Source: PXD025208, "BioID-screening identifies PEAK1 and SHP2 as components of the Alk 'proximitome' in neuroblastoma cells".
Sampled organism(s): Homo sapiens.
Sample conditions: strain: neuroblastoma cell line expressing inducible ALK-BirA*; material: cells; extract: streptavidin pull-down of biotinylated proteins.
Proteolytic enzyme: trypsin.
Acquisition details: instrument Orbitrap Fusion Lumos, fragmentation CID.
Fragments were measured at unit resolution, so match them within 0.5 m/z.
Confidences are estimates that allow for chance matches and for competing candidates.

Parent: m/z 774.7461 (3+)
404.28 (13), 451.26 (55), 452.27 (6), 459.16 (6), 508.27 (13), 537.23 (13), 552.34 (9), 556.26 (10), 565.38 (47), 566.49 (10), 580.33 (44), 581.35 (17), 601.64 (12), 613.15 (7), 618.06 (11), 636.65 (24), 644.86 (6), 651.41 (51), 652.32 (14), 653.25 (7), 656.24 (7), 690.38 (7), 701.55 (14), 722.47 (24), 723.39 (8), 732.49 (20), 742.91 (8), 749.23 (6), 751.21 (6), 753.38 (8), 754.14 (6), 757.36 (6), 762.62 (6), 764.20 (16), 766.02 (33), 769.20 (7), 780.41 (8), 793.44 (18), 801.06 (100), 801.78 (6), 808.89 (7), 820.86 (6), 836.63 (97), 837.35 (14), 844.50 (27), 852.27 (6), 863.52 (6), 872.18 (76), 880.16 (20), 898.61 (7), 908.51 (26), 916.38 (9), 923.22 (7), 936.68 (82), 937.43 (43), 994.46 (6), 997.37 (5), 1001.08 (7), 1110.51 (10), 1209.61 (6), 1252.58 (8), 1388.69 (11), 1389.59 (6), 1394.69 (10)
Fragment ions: 451.26 [y1 +K[+304.2071]], 580.33 [y2 +E], 651.41 [y3 +A], 722.47 [y4 +A], 793.44 [y5 +A], 601.64 [b7 2+], 636.65 [b8 2+ +A], 701.55 [b9 2+ +E], 801.06 [b11 2+ +QA], 836.63 [b12 2+ +A], 872.18 [b13 2+ +A], 936.68 [b14 2+ +E], 552.34 [y8-H2O 2+], 537.23 [b6 2+ or b2-H2O], 452.27 [y1 isotope], 581.35 [y2 isotope], 652.32 [y3 isotope], 723.39 [y4 isotope]
Best candidate: [+304.2071]-HLC[+45.9877]QQLQAEQAAAEK[+304.2071] (almost certain, 99%)
Modifications: a TMTpro tag on the N-terminus, methylthio (MMTS) blocking on C3 and a TMTpro tag on K15; Protein: Nuclear mitotic apparatus protein 1 (NUMA1, Q14980); Protein positions: 1365-1379; Neutral mass: 2321.216 Da